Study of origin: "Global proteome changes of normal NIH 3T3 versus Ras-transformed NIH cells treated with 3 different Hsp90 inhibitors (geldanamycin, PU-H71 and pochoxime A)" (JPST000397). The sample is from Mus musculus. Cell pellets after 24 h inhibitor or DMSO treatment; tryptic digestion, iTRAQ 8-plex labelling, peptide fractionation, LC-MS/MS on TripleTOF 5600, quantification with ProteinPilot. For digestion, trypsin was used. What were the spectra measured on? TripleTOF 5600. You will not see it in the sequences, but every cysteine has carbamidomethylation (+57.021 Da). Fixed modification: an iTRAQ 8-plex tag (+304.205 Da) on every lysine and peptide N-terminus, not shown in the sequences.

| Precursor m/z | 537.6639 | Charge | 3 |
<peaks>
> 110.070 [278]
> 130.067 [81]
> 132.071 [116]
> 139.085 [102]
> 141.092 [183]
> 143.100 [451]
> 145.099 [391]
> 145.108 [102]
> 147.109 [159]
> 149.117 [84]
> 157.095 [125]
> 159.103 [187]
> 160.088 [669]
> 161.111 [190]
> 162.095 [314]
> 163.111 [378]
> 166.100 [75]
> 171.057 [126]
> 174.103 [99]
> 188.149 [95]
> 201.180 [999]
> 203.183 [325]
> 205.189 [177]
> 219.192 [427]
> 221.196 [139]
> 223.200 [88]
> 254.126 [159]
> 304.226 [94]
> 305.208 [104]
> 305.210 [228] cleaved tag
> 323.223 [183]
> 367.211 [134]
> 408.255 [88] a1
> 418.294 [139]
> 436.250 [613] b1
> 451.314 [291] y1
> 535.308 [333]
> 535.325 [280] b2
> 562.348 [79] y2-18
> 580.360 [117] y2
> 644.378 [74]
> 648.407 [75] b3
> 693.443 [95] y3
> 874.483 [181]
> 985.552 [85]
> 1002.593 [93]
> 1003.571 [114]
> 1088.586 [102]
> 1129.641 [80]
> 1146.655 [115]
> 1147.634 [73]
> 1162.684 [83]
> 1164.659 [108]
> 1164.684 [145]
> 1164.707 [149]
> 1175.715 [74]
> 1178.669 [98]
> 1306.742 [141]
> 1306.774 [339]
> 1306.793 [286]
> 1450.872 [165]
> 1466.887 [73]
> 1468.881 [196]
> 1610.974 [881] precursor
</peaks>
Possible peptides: {"MVINRLEK": "90%"}
PTMs: only the fixed ones; Monoisotopic mass: 1609.9799 Da; Explained intensity: 21%; Stretches of unproven order: N4-R5